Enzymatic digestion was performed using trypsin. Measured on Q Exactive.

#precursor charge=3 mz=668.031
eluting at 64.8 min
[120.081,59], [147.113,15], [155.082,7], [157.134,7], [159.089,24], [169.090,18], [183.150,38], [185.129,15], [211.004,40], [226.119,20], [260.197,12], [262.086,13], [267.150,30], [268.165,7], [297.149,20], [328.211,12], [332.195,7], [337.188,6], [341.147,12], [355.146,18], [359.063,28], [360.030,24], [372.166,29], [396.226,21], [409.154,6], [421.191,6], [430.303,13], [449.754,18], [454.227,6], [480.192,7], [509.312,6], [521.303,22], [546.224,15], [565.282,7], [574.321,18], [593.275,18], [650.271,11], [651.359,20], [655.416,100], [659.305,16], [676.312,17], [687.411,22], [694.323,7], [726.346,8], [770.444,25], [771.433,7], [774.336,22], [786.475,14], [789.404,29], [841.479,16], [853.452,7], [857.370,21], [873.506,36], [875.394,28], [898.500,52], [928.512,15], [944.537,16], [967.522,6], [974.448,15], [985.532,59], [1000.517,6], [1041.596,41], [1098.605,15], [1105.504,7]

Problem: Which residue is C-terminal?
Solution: Lysine (K).

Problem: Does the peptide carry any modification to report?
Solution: Yes, the peptide bears carbamidomethylation on C4.

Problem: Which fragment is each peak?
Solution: y(1) = 147.113, y(2) = 260.197, y(4) = 430.303, y(6) = 655.416, y(6)^2+ = 328.211, y(7) = 770.444, y(8) = 841.479, y(9) = 928.512, y(10) = 985.532, b(2) = 185.129, b(5) = 593.275, y(10)-H2O = 967.522, b(3)-H2O = 268.165, b(7)-H2O = 789.404, a(2) = 157.134, a(5) = 565.282, int. DPQ = 341.147, int. PQAV = 396.226, int. TC[Carbamidomethyl]F = 409.154, int. C[Carbamidomethyl]FI = 421.191, int. ATC[Carbamidomethyl]F = 480.192, int. PQAVI = 509.312, immonium F = 120.081

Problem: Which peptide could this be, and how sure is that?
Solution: IATC[Carbamidomethyl]FITPLGSADPQAVIK
How sure: very high
Also possible: none

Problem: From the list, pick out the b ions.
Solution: b2 and b5.